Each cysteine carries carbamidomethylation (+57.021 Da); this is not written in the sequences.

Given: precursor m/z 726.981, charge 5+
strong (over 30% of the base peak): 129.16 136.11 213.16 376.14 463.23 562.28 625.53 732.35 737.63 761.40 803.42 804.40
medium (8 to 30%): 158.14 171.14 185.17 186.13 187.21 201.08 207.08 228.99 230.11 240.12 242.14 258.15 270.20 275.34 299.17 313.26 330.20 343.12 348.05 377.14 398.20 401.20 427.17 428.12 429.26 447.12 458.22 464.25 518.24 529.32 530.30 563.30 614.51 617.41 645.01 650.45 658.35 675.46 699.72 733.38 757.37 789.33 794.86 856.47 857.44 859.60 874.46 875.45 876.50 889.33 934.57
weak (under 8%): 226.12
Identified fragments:
376.14  y3+
463.23  y4+
562.28  y5+
675.46  y6+
732.35  y7+
803.42  y8+
874.46  y9+
625.53  y12++
230.11  b2+
343.12  b3+
458.22  b4+
529.32  b5+
658.35  b6+
757.37  b7+
856.47  b8+
934.57  b17++
737.63  b20+++
761.40  b21+++
129.16  y1-H2O+
258.15  y2-NH3+
136.11  imm Y
377.14  y3+ isotope
464.25  y4+ isotope
563.30  y5+ isotope
733.38  y7+ isotope
804.40  y8+ isotope
875.45  y9+ isotope
Suggested sequence: KTLDAEVVEKPAKEETVVENATPDYAAGLVSTQK
Chance of being right: 0.99
Alternatives: n/a
Modified residues: none; Explained intensity: 62%; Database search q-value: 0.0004; Order taken from the database: K1-T2, E9-V17, V18-N20, P23-Y25, T32-K34

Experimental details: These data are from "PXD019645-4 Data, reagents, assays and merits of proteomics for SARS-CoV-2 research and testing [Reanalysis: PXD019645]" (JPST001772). The proteins underwent trypsin digestion. The mass spectrometer was Orbitrap Fusion Lumos. Fragments were measured at unit resolution, so match them within 0.5 m/z.